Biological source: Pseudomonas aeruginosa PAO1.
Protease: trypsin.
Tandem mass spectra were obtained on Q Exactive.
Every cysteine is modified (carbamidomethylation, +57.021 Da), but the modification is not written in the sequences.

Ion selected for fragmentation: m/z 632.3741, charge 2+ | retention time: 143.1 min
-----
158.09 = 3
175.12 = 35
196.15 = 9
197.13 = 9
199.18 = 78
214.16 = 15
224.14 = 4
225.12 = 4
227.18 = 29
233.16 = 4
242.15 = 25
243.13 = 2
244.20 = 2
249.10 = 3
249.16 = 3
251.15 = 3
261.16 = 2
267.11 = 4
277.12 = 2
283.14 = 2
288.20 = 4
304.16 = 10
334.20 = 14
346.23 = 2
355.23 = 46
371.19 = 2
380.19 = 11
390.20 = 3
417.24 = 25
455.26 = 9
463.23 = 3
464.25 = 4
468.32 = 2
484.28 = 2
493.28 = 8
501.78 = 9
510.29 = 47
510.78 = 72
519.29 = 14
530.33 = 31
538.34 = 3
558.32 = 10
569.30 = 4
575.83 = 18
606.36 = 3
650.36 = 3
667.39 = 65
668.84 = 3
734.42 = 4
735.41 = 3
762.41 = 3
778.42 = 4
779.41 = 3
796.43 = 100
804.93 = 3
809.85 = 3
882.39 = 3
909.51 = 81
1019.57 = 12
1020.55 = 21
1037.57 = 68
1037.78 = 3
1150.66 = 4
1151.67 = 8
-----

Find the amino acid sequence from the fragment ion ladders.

The precursor has m/z 632.3741 and charge 2+, which gives a neutral mass of 1262.734 Da.

With water plus a proton (19.018) as the starting point, the y ladder from the C-terminus reads:
y1 175.12: +156.10 = R
y2 304.16: +129.04 = E
y3 417.24: +113.08 = L/I
y4 530.33: +113.09 = L/I
y5 667.39: +137.06 = H
y6 796.43: +129.04 = E
y7 909.51: +113.08 = L/I
y8 1037.57: +128.06 = Q
y9 1150.66: +113.09 = L/I
Last y -> MH+ (whole peptide): 113.08 = L/I

Reading from the N-terminal end, the b series starts at a proton (1.007):
b2 227.18: +226.17 = a mass that would fit L/I + L/I
b3 355.23: +128.05 = Q
b4 468.32: +113.09 = L/I
b6 734.42: +266.10 = tentatively E + H, order unknown

Match = LLQIEHLLER, mass (calc.) = 1262.735 Da. The steps do not tell L from I, so the letters chosen there are not shown by the ladders.

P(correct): 99%
Identified fragments:
158.09 y1-NH3+
175.12 y1+
199.18 a2+
214.16 internal LQ-CO
225.12 internal IE-H2O
227.18 b2+
242.15 internal LQ
243.13 internal IE
249.10 internal EH-H2O
251.15 internal HL
267.11 internal EH
304.16 y2+
334.20 y5++
355.23 b3+
371.19 internal QIE
380.19 internal IEH
390.20 y6-NH3++
417.24 y3+
455.26 y7++
468.32 b4+
484.28 internal LQIE
510.29 y8-H2O++
510.78 y8-NH3++
519.29 y8++
530.33 y4+
575.83 y9++
650.36 y5-NH3+
667.39 y5+
734.42 b6+
778.42 y6-H2O+
779.41 y6-NH3+
796.43 y6+
909.51 y7+
1019.57 y8-H2O+
1020.55 y8-NH3+
1037.57 y8+
1150.66 y9+